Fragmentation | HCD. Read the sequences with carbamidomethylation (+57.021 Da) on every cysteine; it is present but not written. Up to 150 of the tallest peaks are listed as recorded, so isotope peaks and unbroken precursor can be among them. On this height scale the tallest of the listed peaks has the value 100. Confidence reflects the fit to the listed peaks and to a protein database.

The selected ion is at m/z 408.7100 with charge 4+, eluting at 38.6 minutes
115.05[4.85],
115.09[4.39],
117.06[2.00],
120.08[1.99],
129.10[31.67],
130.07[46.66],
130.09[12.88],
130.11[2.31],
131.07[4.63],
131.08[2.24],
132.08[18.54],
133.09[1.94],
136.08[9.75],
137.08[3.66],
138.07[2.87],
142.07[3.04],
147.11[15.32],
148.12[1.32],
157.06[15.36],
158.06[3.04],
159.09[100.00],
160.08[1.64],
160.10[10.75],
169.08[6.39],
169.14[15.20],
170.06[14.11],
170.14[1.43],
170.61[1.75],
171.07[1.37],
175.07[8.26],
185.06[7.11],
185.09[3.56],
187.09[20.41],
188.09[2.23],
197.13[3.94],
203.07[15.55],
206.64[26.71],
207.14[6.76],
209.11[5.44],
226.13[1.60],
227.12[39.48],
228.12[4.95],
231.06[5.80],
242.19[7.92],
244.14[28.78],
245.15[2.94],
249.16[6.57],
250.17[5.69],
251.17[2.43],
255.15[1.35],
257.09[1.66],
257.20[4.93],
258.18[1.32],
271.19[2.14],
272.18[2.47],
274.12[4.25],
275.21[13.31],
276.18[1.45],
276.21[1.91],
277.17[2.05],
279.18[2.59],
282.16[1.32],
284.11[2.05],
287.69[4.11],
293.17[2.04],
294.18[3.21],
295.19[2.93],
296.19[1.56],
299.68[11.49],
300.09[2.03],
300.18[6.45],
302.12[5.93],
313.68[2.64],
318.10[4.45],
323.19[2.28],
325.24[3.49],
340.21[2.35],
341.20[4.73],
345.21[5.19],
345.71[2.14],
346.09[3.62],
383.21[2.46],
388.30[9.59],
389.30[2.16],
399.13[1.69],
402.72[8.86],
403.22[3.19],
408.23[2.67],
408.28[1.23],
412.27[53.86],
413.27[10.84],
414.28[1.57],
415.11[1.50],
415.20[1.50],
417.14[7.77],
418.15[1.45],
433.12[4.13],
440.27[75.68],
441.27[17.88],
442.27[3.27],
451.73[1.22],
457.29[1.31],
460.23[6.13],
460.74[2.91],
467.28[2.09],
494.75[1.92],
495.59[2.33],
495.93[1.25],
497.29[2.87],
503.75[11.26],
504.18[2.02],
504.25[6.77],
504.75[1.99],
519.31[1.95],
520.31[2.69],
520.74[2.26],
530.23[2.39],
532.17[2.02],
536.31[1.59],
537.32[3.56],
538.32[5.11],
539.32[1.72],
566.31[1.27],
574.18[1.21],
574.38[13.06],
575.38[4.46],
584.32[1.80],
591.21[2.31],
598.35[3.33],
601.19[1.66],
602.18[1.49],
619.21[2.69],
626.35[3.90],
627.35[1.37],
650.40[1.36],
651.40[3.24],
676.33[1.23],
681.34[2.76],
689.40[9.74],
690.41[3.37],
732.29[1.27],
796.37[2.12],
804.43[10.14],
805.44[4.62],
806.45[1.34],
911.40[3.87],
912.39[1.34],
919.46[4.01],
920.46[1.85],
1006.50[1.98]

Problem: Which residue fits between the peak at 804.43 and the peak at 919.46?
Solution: It works out to 115.03, which fits aspartate (D) (residue mass 115.03).

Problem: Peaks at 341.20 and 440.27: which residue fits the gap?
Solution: Between the peaks lies a gap of 99.07, matching valine (V), for which the residue mass is 99.07.

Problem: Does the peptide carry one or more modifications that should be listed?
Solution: No, there is none to report.

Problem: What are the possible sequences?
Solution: SRPVWSDDDWLKK
Confidence: fairly high, 90%

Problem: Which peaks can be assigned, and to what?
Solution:
- y1-H2O, 129.10
- y1-NH3, 130.09
- y1-H2O 13C, 130.11
- y1, 147.11
- y1 13C, 148.12
- immonium W, 159.09
- immonium W 13C, 160.10
- int. PV-CO, 169.14
- int. PV-CO 13C, 170.14
- int. SD-CO, 175.07
- int. SD-H2O, 185.06
- int. PV, 197.13
- int. SD, 203.07
- b2-H2O, 226.13
- b2-NH3, 227.12
- b2-NH3 13C, 228.12
- int. DD, 231.06
- int. LK, 242.19
- b2, 244.14
- b2 13C, 245.15
- y2-H2O, 257.20
- y2-NH3, 258.18
- int. WS, 274.12
- y2, 275.21
- y2 13C, 276.21
- y4-NH3++, 279.18
- y4++, 287.69
- int. SDD-H2O, 300.09
- int. DW, 302.12
- b5++, 313.68
- int. SDD, 318.10
- b3-H2O, 323.19
- b3, 341.20
- y5++, 345.21
- y5++ 13C, 345.71
- int. DDD, 346.09
- int. PVW, 383.21
- y3, 388.30
- y3 13C, 389.30
- y6++, 402.72
- y6++ 13C, 403.22
- a4, 412.27
- a4 13C, 413.27
- a4 13C2, 414.28
- int. DWL, 415.20
- int. DDW, 417.14
- int. DDW 13C, 418.15
- int. SDDD, 433.12
- b4, 440.27
- b4 13C, 441.27
- b4 13C2, 442.27
- y7-NH3++, 451.73
- y7++, 460.23
- y7++ 13C, 460.74
- y8-H2O++, 494.75
- y8++, 503.75
- int. WSDD, 504.18
- y8++ 13C, 504.25
- y8++ 13C2, 504.75
- int. DDWL, 530.23
- int. DDDW, 532.17
- y4, 574.38
- y4 13C, 575.38
- a5, 598.35
- b5, 626.35
- y5, 689.40
- y5 13C, 690.41
- y6, 804.43
- y6 13C, 805.44
- y6 13C2, 806.45
- y7, 919.46
- y7 13C, 920.46
- y8, 1006.50

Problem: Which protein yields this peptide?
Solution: Peptidyl-prolyl cis-trans isomerase E (PPIE, Q9UNP9), residues 92 to 104.

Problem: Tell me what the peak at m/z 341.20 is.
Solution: The peak at m/z 341.20 belongs to b3, i.e. the first 3 residues (SRP), charge 1+.

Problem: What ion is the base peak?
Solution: m/z 159.09 corresponds to immonium W, i.e. the immonium ion of tryptophan.